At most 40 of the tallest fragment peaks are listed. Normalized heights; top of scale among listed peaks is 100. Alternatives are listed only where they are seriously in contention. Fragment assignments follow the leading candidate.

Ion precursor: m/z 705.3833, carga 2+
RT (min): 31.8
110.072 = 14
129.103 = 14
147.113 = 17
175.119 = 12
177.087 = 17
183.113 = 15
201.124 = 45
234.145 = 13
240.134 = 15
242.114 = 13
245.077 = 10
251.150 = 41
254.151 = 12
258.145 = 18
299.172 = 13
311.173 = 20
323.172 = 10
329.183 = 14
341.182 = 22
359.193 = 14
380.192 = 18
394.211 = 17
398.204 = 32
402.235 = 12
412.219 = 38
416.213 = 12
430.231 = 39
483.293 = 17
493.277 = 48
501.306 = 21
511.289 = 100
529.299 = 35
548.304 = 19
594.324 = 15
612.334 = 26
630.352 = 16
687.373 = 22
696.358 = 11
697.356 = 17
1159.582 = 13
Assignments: 147.113 -> y1, 687.373 -> y6, 1159.582 -> y10, 251.150 -> b2, 594.324 -> b5, 129.103 -> y1-H2O, 696.358 -> precursor-H2O++, 110.072 -> imm(H)
Best candidate: LHTLEEVNNNVK (prob. 90%)
PTMs: none | Calculated monoisotopic mass: 1408.7310 Da | Precursor error: +14.9 ppm | Cleavages seen: 4 of 11 | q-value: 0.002 | Protein: ADP-ribosylation factor-binding protein GGA3 (Gga3, Q8BMI3) | Position in protein: 215-226 | Protein's organism: Mus musculus | Measured neutral mass: 1408.752 Da

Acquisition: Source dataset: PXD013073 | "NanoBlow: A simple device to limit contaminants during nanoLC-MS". Species: Mus musculus. Recorded for this sample: material: brain tryptic digest; dose: 100 ng peptide injected. Proteolysis was carried out with trypsin. Data were collected with HCD fragmentation on Q Exactive.